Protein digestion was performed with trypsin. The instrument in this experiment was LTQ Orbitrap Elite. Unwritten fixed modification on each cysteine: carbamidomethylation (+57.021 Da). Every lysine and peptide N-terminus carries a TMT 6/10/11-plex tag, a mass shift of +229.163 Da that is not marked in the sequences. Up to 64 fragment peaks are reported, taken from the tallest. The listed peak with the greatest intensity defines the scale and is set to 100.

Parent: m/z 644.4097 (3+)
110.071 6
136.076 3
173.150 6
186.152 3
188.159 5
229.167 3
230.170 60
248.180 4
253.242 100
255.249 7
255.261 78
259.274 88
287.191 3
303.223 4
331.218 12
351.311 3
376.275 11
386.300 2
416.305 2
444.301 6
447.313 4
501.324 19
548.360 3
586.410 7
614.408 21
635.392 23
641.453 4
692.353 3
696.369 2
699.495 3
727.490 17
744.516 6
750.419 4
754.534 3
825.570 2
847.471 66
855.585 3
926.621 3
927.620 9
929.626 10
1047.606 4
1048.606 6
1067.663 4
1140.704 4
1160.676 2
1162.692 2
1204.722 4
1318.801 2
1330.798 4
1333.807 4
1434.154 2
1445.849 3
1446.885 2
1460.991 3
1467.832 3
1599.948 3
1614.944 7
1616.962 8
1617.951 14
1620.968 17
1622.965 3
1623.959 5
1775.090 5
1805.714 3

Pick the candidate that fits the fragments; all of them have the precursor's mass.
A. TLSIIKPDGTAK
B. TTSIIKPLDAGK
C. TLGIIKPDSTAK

C, that is, TLGIIKPDSTAK. Matching the b and y ions to the spectrum gives 5 for A, 2 for B and 12 for C.

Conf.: 99%
Ion assignments: 847.471: y_6, 230.170: cleaved tag, 635.392: y_4, 614.408: b_4, 501.324: b_3, 727.490: b_5, 331.218: b_1, 376.275: y_1, 586.410: a_4, 444.301: b_2, 303.223: a_1, 750.419: y_5, 1204.722: y_7, 447.313: y_2, 641.453: int(GIIK), 699.495: a_5, 548.360: y_3, 416.305: a_2